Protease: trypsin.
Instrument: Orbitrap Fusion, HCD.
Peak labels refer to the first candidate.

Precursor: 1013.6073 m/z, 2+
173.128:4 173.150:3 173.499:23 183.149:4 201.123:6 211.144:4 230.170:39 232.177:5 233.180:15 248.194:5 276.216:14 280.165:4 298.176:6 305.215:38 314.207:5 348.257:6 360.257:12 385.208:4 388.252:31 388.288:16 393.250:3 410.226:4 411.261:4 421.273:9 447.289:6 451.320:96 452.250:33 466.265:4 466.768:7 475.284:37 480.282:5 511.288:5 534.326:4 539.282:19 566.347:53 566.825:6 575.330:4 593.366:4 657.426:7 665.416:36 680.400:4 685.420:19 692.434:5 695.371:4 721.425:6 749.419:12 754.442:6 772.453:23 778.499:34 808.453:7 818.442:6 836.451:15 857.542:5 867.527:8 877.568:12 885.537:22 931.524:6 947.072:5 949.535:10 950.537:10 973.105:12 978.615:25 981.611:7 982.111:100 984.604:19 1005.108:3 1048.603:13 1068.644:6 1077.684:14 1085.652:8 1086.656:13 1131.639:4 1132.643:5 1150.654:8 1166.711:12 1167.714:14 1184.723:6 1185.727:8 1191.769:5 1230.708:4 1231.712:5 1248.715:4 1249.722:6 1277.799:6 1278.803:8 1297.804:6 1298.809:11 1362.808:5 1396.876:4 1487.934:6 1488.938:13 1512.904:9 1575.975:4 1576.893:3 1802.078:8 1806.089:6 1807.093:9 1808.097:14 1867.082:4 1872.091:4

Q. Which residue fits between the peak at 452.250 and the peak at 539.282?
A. It works out to 87.032, which fits serine (S) (residue mass 87.032).

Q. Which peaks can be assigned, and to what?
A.
451.320: y1 +K(tmtpro)
566.347: y2 +D
665.416: y3 +V
778.499: y4 +L
877.568: y5 +V
978.615: y6 +T
1077.684: y7 +V
1277.799: y9 +SI
1487.934: y11 +PL
452.250: b1 +(tmtpro)-M(ox)
539.282: b2 +S
749.419: b4 +PL
836.451: b5 +S
949.535: b6 +I
1048.603: b7 +V
1248.715: b9 +TV
475.284: b2-CH4SO
685.420: b4-CH4SO
772.453: b5-CH4SO
818.442: b5-H2O
885.537: b6-CH4SO
931.524: b6-H2O
984.604: b7-CH4SO
1085.652: b8-CH4SO
1131.639: b8-H2O
1184.723: b9-CH4SO
1230.708: b9-H2O
1297.804: b10-CH4SO
1396.876: b11-CH4SO
511.288: a2
721.425: a4
808.453: a5
981.611: p-CH4SO^2+
280.165: internal SPL-H2O
298.176: internal SPL
314.207: internal LSI
385.208: internal SPLS
411.261: internal PLSI
305.215: tag ion
950.537: b6 iso1
1132.643: b8-H2O iso1
1185.727: b9-CH4SO iso1
1231.712: b9-H2O iso1
1278.803: y9 iso1

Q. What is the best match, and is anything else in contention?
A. (tmtpro)-M(ox)SPLSIVTVLVDK(tmtpro)
Confidence: almost certain, 99%
Close rivals: nothing close